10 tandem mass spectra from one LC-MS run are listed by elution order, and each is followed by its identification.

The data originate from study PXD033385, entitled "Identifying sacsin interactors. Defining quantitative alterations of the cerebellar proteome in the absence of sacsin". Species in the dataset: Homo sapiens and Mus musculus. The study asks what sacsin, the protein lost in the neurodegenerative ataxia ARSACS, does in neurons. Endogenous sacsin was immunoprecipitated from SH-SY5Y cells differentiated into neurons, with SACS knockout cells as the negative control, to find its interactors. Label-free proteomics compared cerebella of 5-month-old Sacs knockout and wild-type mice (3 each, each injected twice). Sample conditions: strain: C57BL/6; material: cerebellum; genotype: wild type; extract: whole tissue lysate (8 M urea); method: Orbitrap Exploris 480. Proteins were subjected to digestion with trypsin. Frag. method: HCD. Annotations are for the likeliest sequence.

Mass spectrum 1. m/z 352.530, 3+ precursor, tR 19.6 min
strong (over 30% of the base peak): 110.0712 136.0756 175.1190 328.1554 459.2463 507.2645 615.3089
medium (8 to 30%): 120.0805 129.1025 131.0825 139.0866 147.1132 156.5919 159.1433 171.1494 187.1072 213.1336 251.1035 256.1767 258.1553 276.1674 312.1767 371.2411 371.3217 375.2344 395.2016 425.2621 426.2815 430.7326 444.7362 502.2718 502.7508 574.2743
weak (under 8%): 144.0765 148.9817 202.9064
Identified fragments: 110.0712 = H immonium | 156.5919 = y2(2+) | 175.1190 = y1 | 213.1336 = y3(2+) | 258.1553 = b2 | 312.1767 = y2 | 371.2411 = b3 | 425.2621 = y3 | 502.2718 = b4
Sequence: TRLMELHR [98%]
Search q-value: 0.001; Observed mass: 1054.568 Da

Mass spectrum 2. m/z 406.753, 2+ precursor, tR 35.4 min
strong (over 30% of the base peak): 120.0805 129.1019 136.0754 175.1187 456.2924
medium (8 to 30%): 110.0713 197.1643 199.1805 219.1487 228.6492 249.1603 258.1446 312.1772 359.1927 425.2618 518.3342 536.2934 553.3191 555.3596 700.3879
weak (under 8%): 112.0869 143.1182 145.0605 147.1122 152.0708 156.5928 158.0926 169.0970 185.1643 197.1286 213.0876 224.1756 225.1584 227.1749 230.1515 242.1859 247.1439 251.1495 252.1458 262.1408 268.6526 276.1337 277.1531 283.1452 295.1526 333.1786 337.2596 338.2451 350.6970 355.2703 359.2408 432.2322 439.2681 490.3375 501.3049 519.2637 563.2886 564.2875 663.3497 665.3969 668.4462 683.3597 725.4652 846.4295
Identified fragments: 112.0869 = R-NH3 immonium | 145.0605 = b2 | 158.0926 = y1-NH3 | 175.1187 = y1 | 228.6492 = y4(2+) | 230.1515 = a3 | 258.1446 = b3 | 359.2408 = y3 | 439.2681 = y4-NH3 | 456.2924 = y4 | 555.3596 = y5 | 668.4462 = y6 | 725.4652 = y7
Sequence: SGIVPALR [99%]
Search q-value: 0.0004; Observed mass: 811.491 Da

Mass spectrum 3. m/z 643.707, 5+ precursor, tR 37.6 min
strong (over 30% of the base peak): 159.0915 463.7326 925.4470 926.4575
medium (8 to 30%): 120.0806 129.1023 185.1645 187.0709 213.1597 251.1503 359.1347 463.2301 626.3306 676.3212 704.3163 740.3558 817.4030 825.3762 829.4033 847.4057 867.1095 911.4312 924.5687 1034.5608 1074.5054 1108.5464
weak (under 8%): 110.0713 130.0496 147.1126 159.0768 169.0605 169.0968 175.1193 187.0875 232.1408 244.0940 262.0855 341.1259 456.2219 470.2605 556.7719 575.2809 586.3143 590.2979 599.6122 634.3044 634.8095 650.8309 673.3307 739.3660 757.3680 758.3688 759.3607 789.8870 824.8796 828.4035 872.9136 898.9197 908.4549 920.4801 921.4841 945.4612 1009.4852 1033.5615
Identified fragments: 110.0713 = H immonium | 130.0496 = b1 | 159.0768 = a2 | 159.0915 = W immonium | 169.0605 = b2-H2O | 175.1193 = y1 | 187.0709 = b2 | 244.0940 = GEG internal | 590.2979 = y9(2+) | 673.3307 = y17(3+) | 676.3212 = y11(2+) | 739.3660 = y19(3+) | 740.3558 = y12(2+) | 789.8870 = y13(2+) | 847.4057 = y14(2+) | 867.1095 = y23(3+) | 911.4312 = y15(2+) | 1009.4852 = y17(2+) | 1108.5464 = y19(2+)
Sequence: (ac)-SGEGENPASKPTPVQDVQGDGRWMSLHHR [90%]
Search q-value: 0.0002; Observed mass: 3213.499 Da

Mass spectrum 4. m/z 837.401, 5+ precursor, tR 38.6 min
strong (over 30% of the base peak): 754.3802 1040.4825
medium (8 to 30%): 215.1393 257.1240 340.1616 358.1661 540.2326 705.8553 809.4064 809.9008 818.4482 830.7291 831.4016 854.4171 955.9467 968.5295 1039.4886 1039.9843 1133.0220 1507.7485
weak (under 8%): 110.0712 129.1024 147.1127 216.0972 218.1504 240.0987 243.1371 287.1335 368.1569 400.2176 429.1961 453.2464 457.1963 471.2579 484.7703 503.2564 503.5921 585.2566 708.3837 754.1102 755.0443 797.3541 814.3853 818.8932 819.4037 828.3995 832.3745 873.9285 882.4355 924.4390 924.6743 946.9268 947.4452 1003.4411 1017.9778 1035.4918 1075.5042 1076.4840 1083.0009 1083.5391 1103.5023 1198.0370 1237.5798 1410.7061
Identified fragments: 110.0712 = H immonium | 129.1024 = y1-H2O | 147.1127 = y1 | 216.0972 = SAG internal | 218.1504 = y2 | 257.1240 = QQ internal | 287.1335 = SAGA internal | 400.2176 = b5 | 453.2464 = b6-H2O | 457.1963 = EPTE internal | 471.2579 = b6 | 484.7703 = y8(2+) | 503.2564 = y13(3+) | 503.5921 = y13(3+)+i | 540.2326 = PPTED internal | 705.8553 = y12(2+) | 754.3802 = y13(2+) | 809.4064 = y14-H2O(2+) | 809.9008 = y14-NH3(2+) | 854.4171 = b17(2+) | 873.9285 = y15-NH3(2+) | 882.4355 = y15(2+) | 968.5295 = y8 | 1017.9778 = b20(2+) | 1083.5391 = y9 | 1410.7061 = y12 | 1507.7485 = y13
Sequence: LSAGAAPSEESPERPVEPTEEQQQQPPTEDPQFLHQAK [90%]
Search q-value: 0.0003; Observed mass: 4181.969 Da

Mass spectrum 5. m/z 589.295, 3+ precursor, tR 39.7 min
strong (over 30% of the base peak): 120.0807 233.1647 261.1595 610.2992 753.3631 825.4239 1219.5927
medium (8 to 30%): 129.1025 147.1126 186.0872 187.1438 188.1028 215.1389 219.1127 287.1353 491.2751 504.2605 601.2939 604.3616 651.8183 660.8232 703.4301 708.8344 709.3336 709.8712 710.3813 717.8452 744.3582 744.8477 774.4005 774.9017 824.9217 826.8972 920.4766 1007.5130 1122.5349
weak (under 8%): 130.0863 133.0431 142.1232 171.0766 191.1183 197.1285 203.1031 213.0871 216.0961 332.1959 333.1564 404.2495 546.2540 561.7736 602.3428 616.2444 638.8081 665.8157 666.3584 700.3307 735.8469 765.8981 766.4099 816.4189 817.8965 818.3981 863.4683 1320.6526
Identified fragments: 120.0807 = F immonium | 129.1025 = y1-H2O | 130.0863 = y1-NH3 | 133.0431 = C(cam) immonium | 147.1126 = y1 | 186.0872 = AN internal | 188.1028 = NT-CO internal | 191.1183 = FA-CO internal | 213.0871 = PD internal | 216.0961 = NT internal | 219.1127 = FA internal | 233.1647 = a2 | 261.1595 = b2 | 287.1353 = ANT internal | 332.1959 = b3 | 333.1564 = FAN internal | 491.2751 = y4 | 504.2605 = y9(2+) | 561.7736 = y10(2+) | 601.2939 = y11-H2O(2+) | 604.3616 = y5 | 610.2992 = y11(2+) | 651.8183 = y12-H2O(2+) | 660.8232 = y12(2+) | 703.4301 = y6 | 708.8344 = y13-H2O(2+) | 709.3336 = y13-NH3(2+) | 717.8452 = y13(2+) | 744.3582 = y14-H2O(2+) | 744.8477 = y14-NH3(2+) | 753.3631 = y14(2+) | 817.8965 = y15-H2O(2+) | 818.3981 = y15-H2O(2+)+i | 826.8972 = y15(2+) | 920.4766 = y8 | 1007.5130 = y9 | 1122.5349 = y10 | 1219.5927 = y11
Sequence: IFANTPDSGC(cam)VLGMRK [99%]
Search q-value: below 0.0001; Observed mass: 1764.863 Da

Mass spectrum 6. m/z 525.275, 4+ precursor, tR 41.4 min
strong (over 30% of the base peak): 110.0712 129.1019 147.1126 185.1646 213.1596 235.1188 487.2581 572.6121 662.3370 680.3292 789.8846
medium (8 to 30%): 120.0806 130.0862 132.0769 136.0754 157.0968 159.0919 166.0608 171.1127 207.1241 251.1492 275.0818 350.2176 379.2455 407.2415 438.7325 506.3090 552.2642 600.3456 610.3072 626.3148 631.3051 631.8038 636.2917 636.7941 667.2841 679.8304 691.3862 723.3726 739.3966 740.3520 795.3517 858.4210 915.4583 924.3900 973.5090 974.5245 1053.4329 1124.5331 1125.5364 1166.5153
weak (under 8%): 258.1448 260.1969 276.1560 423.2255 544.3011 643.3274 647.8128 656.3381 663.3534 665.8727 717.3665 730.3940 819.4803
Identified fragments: 110.0712 = H immonium | 120.0806 = F immonium | 129.1019 = y1-H2O | 130.0862 = y1-NH3 | 147.1126 = y1 | 171.1127 = b2 | 258.1448 = y2-H2O | 276.1560 = y2 | 350.2176 = VLH internal | 407.2415 = GVLH internal | 423.2255 = y3 | 552.2642 = y4 | 572.6121 = y14(3+) | 610.3072 = y15(3+) | 643.3274 = y16(3+) | 647.8128 = y10(2+) | 662.3370 = y17(3+) | 667.2841 = y5 | 740.3520 = y12(2+) | 789.8846 = y13(2+) | 795.3517 = y6 | 858.4210 = y14(2+) | 924.3900 = y7 | 1053.4329 = y8 | 1166.5153 = y9
Sequence: LGVLHVGQKLEEQDEFEK [99%]
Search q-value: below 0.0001; Observed mass: 2097.071 Da

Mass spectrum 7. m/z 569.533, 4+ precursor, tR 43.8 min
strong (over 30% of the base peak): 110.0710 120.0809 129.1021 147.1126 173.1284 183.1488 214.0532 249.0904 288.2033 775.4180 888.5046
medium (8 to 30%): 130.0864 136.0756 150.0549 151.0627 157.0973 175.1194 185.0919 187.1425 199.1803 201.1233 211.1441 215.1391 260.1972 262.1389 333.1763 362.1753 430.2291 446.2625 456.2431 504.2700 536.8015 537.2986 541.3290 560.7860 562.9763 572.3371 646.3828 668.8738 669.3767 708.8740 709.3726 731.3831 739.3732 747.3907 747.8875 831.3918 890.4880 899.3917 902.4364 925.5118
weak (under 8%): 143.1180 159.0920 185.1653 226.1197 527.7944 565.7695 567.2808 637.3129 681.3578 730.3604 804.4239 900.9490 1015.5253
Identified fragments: 110.0710 = H immonium | 129.1021 = y1-H2O | 130.0864 = y1-NH3 | 136.0756 = Y immonium | 147.1126 = y1 | 159.0920 = W immonium | 262.1389 = y2 | 333.1763 = y3 | 430.2291 = y4 | 831.3918 = y7 | 902.4364 = b7 | 1015.5253 = y9
Sequence: KSQKWDEMNILATYHPADK [99%]
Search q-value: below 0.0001; Observed mass: 2274.103 Da
Further peaks fit a co-eluting peptide: TM(ox)LESLIADK (2+, m/z 568.80): 249.0904 = b2 | 362.1753 = b3 | 446.2625 = y4 | 775.4180 = y7 | 888.5046 = y8

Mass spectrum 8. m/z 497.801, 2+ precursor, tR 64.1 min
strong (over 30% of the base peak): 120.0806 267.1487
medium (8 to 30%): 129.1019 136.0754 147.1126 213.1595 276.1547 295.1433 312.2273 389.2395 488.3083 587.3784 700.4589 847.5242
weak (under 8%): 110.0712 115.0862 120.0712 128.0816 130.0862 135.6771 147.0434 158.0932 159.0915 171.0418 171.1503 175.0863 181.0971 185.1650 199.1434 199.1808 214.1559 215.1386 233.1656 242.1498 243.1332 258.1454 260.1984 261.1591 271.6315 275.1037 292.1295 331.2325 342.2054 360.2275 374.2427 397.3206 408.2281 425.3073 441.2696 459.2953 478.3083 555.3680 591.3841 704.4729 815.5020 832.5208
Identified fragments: 120.0806 = F immonium | 129.1019 = y1-H2O | 130.0862 = y1-NH3 | 147.1126 = y1 | 171.1503 = VV-CO internal | 185.1650 = LV-CO internal | 199.1434 = VV internal | 213.1595 = LV internal | 215.1386 = IE-CO internal | 233.1656 = FL-CO internal | 243.1332 = IE internal | 258.1454 = y2-H2O | 261.1591 = FL internal | 267.1487 = a2 | 276.1547 = y2 | 295.1433 = b2 | 312.2273 = LVV internal | 360.2275 = FLV internal | 389.2395 = y3 | 408.2281 = b3 | 441.2696 = VVIE internal | 459.2953 = FLVV internal | 488.3083 = y4 | 587.3784 = y5 | 700.4589 = y6 | 847.5242 = y7
Sequence: FFLVVIEK [99%]
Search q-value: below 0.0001; Observed mass: 993.587 Da

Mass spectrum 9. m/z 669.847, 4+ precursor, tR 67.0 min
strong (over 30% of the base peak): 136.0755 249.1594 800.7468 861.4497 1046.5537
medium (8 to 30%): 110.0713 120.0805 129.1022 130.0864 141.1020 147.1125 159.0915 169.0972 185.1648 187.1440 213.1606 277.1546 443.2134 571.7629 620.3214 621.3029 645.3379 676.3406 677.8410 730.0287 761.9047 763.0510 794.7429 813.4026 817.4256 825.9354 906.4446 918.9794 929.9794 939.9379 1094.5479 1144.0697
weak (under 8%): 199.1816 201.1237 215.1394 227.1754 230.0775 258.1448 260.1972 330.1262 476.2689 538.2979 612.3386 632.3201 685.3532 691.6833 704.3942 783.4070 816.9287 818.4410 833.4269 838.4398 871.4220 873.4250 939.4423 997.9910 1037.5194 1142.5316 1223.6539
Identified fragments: 110.0713 = H immonium | 120.0805 = F immonium | 129.1022 = y1-H2O | 130.0864 = y1-NH3 | 136.0755 = Y immonium | 147.1125 = y1 | 185.1648 = LV-CO internal | 199.1816 = IL-CO internal | 201.1237 = LS internal | 213.1606 = LV internal | 227.1754 = IL internal | 249.1594 = a2 | 258.1448 = y2-H2O | 277.1546 = b2 | 443.2134 = LVDD internal | 476.2689 = y4 | 691.6833 = y19(3+) | 730.0287 = y20(3+) | 763.0510 = y21(3+) | 800.7468 = y22(3+) | 838.4398 = y23(3+) | 861.4497 = y16(2+) | 1046.5537 = y10 | 1094.5479 = y20(2+) | 1144.0697 = y21(2+)
Sequence: YILVDDVHGTFRVDPMTGALSLEK [90%]
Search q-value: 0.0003; Observed mass: 2675.359 Da

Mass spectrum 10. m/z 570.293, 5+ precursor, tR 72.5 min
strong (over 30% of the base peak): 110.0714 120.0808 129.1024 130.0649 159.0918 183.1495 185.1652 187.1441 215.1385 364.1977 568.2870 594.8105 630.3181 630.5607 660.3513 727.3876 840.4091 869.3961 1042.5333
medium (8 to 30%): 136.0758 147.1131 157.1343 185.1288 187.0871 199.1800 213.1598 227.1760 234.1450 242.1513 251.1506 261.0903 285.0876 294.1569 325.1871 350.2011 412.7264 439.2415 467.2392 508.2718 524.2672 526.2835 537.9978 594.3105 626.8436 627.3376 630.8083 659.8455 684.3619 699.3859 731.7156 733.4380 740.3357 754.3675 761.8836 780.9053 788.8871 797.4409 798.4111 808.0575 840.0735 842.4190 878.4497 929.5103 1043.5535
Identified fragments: 110.0714 = H immonium | 120.0808 = F immonium | 129.1024 = y1-H2O | 136.0758 = Y immonium | 147.1131 = y1 | 159.0918 = W immonium | 234.1450 = y2 | 325.1871 = PLN internal | 439.2415 = a3 | 467.2392 = b3 | 568.2870 = b4 | 626.8436 = y11(2+) | 660.3513 = y17(3+) | 684.3619 = y6 | 727.3876 = PTRFPQ internal | 754.3675 = b5 | 797.4409 = y7 | 869.3961 = b6 | 1042.5333 = y9
Sequence: RYFTWDPTRFPQPLNMLEHLASK [90%]
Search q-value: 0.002; Observed mass: 2846.429 Da